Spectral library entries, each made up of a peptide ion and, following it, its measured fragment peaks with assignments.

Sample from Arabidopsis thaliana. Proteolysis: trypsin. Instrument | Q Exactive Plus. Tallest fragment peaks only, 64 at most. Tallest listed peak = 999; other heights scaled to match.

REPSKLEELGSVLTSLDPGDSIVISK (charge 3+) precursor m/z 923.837
197.128 68
201.123 78 SL internal
213.159 83 VL internal
215.139 79 y4-NH3 2+
226.118 56
228.134 76
234.145 145 y2
286.151 163 b2
299.172 61
347.229 83 y3
436.214 59
446.296 96 y4
458.260 80 y9 2+
470.230 82 b4
541.794 64 b9 2+
569.295 109 PGDSIV internal
598.332 88 b5
604.812 100 b11-H2O 2+
605.324 62
610.299 116
613.823 116 b11 2+
640.352 59
646.421 95 y6
649.361 127
654.357 180 b12-H2O 2+
663.357 222 b12 2+
682.375 80
684.326 65
705.899 74
710.895 95 b13-H2O 2+
711.411 109 b6
719.902 108 b13 2+
761.416 68 b14-H2O 2+
765.373 102
804.937 87 b15-H2O 2+
813.938 58 b15 2+
818.455 76 y8
836.411 80
840.463 93 b7
902.395 117
902.901 161
915.516 999 y9
927.995 205 b17 2+
950.947 57
958.939 79
959.432 156
969.495 95 b8
1015.495 63
1015.985 126
1030.542 365 y10
1051.521 77
1082.582 71 b9
1139.600 61 b10
1143.636 172 y11
1219.592 673
1226.623 74 b11
1230.659 256 y12
1318.653 59
1325.698 101 b12
1331.704 362 y13
1434.785 63
1438.789 82 b13
1439.775 69
1444.789 195 y14
Certainty: almost certain, 99%

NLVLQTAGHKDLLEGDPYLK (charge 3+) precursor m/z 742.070
155.118 112
159.091 161
173.128 313
175.119 113
183.113 214
185.092 55
185.164 171 LV-CO internal
186.087 57
200.139 999 a2
201.123 125
213.160 98 LV internal
228.134 731 b2
233.130 61 PY-CO internal
235.143 57
242.150 93 LQ internal
244.165 64
260.197 99 y2
261.123 128 PY internal
299.061 99
327.202 589 b3
417.245 91
520.313 940 y4
530.330 59
560.278 110
576.306 63
585.321 79
664.346 62
666.850 75
677.404 176
690.366 181
692.364 106 y6
699.339 55
778.912 71
779.366 125
783.910 70
788.407 58
805.451 146
821.399 192 y7
828.939 60 y15 2+
829.433 77
878.437 297
884.457 116 y16-NH3 2+
884.947 62
892.965 82 y16 2+
893.457 112
934.492 193 y8
940.503 62 y17-H2O 2+
949.509 391 y17 2+
991.512 190
999.041 142 y18 2+
999.543 278 y18 2+ isotope
1048.547 103
1094.521 93
1105.571 81
1119.571 59
1120.570 105
1162.604 77 y10
1163.610 87 y10 isotope
1169.626 125
1248.593 78
1290.708 65 b12
1378.698 158
1477.762 143
1478.745 100
Certainty: almost certain, 99%